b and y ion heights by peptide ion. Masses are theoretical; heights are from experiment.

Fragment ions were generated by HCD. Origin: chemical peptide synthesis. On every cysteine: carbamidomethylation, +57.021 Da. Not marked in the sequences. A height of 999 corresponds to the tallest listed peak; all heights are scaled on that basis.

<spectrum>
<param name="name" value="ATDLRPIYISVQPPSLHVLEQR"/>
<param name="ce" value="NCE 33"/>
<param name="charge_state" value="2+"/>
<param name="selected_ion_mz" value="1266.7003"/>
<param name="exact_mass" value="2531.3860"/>
<mz>175.119 288.119 303.178 557.304 781.432 1115.615 1123.144 1175.653 1357.747 1489.812 1976.096</mz>
<intensity>606 189 999 585 238 546 956 567 254 187 220</intensity>
<ion>"y1" "b3" "y2" "b5" "y6" "b20++" "y19++" "y10" "b12" "y13" "y17"</ion>
</spectrum>

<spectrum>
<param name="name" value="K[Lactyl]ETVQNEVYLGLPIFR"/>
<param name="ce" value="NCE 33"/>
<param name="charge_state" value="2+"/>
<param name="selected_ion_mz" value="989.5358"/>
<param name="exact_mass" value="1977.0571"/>
<mz>175.119 322.187 330.166 431.214 435.271 530.282 532.324 645.408 658.341 702.430 772.384 815.514 901.426 978.577 1000.495 1077.646 1206.688 1320.731 1448.790 1547.858 1648.906 1777.948</mz>
<intensity>259 111 540 788 38 82 999 137 49 743 40 447 51 874 29 563 368 669 677 219 280 43</intensity>
<ion>"y1" "y2" "b2" "b3" "y3" "b4" "y4" "y5" "b5" "y6" "b6" "y7" "b7" "y8" "b8" "y9" "y10" "y11" "y12" "y13" "y14" "y15"</ion>
</spectrum>

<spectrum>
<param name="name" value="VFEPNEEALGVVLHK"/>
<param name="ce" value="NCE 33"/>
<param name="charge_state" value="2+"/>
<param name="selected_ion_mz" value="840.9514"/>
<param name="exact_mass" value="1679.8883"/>
<mz>147.113 247.144 284.172 376.187 397.256 496.324 595.393 604.835 652.414 653.362 716.325 717.883 765.498 836.535 845.368 965.578 1086.510 1094.620 1185.579 1208.663 1305.716 1434.759 1581.827</mz>
<intensity>114 779 445 87 279 334 73 46 601 702 23 24 381 469 12 329 24 328 29 273 999 121 17</intensity>
<ion>"y1" "b2" "y2" "b3" "y3" "y4" "y5" "y11++" "y6" "y12++" "b6" "y13++" "y7" "y8" "b7" "y9" "b10" "y10" "b11" "y11" "y12" "y13" "y14"</ion>
</spectrum>

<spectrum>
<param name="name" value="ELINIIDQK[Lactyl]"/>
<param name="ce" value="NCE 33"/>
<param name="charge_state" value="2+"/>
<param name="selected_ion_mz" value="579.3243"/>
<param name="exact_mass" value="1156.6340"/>
<mz>243.134 356.218 462.219 470.261 575.304 583.345 688.388 811.456 915.515</mz>
<intensity>150 83 406 40 747 73 779 19 999</intensity>
<ion>"b2" "b3" "y3" "b4" "y4" "b5" "y5" "b7" "y7"</ion>
</spectrum>

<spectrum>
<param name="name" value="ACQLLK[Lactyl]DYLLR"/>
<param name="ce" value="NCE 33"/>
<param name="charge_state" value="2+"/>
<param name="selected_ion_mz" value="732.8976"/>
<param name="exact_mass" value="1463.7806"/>
<mz>175.119 288.203 401.287 496.792 564.350 679.377 879.493 992.578 1105.662 1233.720</mz>
<intensity>356 192 104 61 432 472 788 999 659 515</intensity>
<ion>"y1" "y2" "y3" "y7++" "y4" "y5" "y6" "y7" "y8" "y9"</ion>
</spectrum>

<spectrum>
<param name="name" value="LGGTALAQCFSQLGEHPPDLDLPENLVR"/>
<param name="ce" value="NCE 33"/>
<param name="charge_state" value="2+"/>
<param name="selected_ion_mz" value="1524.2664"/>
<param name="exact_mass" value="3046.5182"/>
<mz>175.119 228.134 274.187 400.219 501.314 513.303 584.340 712.399 727.410 840.494 955.521 1068.605 1183.632 1234.589 1280.684 1377.737 1514.796 1533.737 1670.796 1700.860</mz>
<intensity>173 28 56 95 153 46 34 55 296 999 93 328 48 35 123 982 104 32 172 109</intensity>
<ion>"y1" "b3" "y2" "b5" "y4" "b6" "b7" "b8" "y6" "y7" "y8" "y9" "y10" "b12" "y11" "y12" "y13" "b15" "b16" "y15"</ion>
</spectrum>

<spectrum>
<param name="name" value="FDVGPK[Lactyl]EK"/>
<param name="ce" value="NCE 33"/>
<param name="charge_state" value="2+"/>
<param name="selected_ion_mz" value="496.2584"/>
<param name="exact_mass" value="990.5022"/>
<mz>147.113 263.103 276.155 287.166 365.211 476.271 573.324 630.346 729.414 844.441</mz>
<intensity>398 619 53 68 63 125 480 999 617 352</intensity>
<ion>"y1" "b2" "y2" "y4++" "y6++" "y3" "y4" "y5" "y6" "y7"</ion>
</spectrum>

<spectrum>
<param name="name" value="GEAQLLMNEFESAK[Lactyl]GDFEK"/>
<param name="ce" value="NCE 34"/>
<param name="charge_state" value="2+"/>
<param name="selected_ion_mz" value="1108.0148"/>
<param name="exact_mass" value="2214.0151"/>
<mz>147.113 187.071 258.108 386.167 423.224 595.272 795.388 866.425 953.457 1082.500 1229.568 1358.611 1472.654 1716.779</mz>
<intensity>543 663 780 524 396 999 969 488 889 463 495 372 802 359</intensity>
<ion>"y1" "b2" "b3" "b4" "y3" "y5" "y6" "y7" "y8" "y9" "y10" "y11" "y12" "y14"</ion>
</spectrum>